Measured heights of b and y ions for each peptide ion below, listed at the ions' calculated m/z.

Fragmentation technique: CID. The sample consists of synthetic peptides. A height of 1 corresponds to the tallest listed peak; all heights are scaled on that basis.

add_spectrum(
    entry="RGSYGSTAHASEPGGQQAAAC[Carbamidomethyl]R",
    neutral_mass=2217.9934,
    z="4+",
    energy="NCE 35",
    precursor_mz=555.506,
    peaks={
    1204.53: (0.001, "b12"),
    1075.49: (0.002, "b11"),
    1015.47: (0.002, "y10"),
    988.46: (0.001, "b10"),
    918.42: (0.003, "y9"),
    917.42: (0.003, "b9"),
    907.41: (0.001, "b19(2+)"),
    878.40: (0.001, "y18(2+)"),
    871.90: (0.010, "b18(2+)"),
    861.40: (0.001, "y8"),
    836.38: (0.047, "b17(2+)"),
    806.37: (0.001, "y16(2+)"),
    804.38: (0.002, "y7"),
    780.36: (0.016, "b8"),
    772.35: (0.168, "b16(2+)"),
    720.33: (0.005, "y14(2+)"),
    709.33: (0.057, "b7"),
    708.32: (0.141, "b15(2+)"),
    679.81: (0.120, "b14(2+)"),
    676.32: (0.101, "y6"),
    669.30: (0.006, "y20(3+)"),
    651.30: (0.009, "b13(2+)"),
    628.96: (0.065, "b20(3+)"),
    608.28: (0.004, "b6"),
    605.28: (0.303, "b19(3+)"),
    602.77: (0.392, "b12(2+)"),
    581.60: (1.000, "b18(3+)"),
    572.76: (0.005, "y11(2+)"),
    548.26: (0.205, "y5"),
    538.25: (0.040, "b11(2+)"),
    537.91: (0.040, "y16(3+)"),
    521.25: (0.045, "b5"),
    515.23: (0.209, "b16(3+)"),
    508.24: (0.027, "y10(2+)"),
    504.23: (0.004, "y15(3+)"),
    494.73: (0.010, "b10(2+)"),
    477.22: (0.332, "y4"),
    472.55: (0.094, "b15(3+)"),
    464.23: (0.002, "b4"),
    459.21: (0.027, "b9(2+)"),
    453.54: (0.008, "b14(3+)"),
    434.53: (0.006, "b13(3+)"),
    431.20: (0.012, "y8(2+)"),
    406.19: (0.152, "y3"),
    402.69: (0.015, "y7(2+)"),
    402.18: (0.001, "b12(3+)"),
    359.17: (0.001, "b11(3+)"),
    355.17: (0.001, "b7(2+)"),
    338.66: (0.051, "y6(2+)"),
    335.15: (0.038, "y2"),
    330.16: (0.052, "b10(3+)"),
    306.48: (0.001, "b9(3+)"),
    304.64: (0.001, "b6(2+)"),
    301.16: (0.003, "b3"),
    274.63: (0.017, "y5(2+)"),
    239.12: (0.004, "y4(2+)"),
    214.13: (0.001, "b2"),
    175.12: (0.005, "y1")
}
)

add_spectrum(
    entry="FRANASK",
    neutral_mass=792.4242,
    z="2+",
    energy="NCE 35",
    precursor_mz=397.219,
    peaks={
    647.33: (1.000, "b6"),
    646.36: (0.053, "y6"),
    560.29: (0.669, "b5"),
    490.26: (0.169, "y5"),
    489.26: (0.116, "b4"),
    419.22: (0.038, "y4"),
    375.21: (0.166, "b3"),
    324.17: (0.068, "b6(2+)"),
    323.69: (0.068, "y6(2+)"),
    305.18: (0.082, "y3"),
    304.18: (0.101, "b2"),
    280.65: (0.114, "b5(2+)"),
    245.13: (0.019, "b4(2+)"),
    234.14: (0.157, "y2"),
    210.12: (0.016, "y4(2+)"),
    147.11: (0.233, "y1")
}
)

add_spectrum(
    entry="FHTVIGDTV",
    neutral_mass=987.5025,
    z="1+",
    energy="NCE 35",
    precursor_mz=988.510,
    peaks={
    871.43: (1.000, "b8"),
    841.44: (0.052, "y8"),
    770.38: (0.797, "b7"),
    704.38: (0.241, "y7"),
    655.36: (0.210, "b6"),
    603.33: (0.108, "y6"),
    598.33: (0.645, "b5"),
    504.27: (0.153, "y5"),
    485.25: (0.200, "b4"),
    391.18: (0.009, "y4"),
    386.18: (0.151, "b3"),
    285.13: (0.089, "b2")
}
)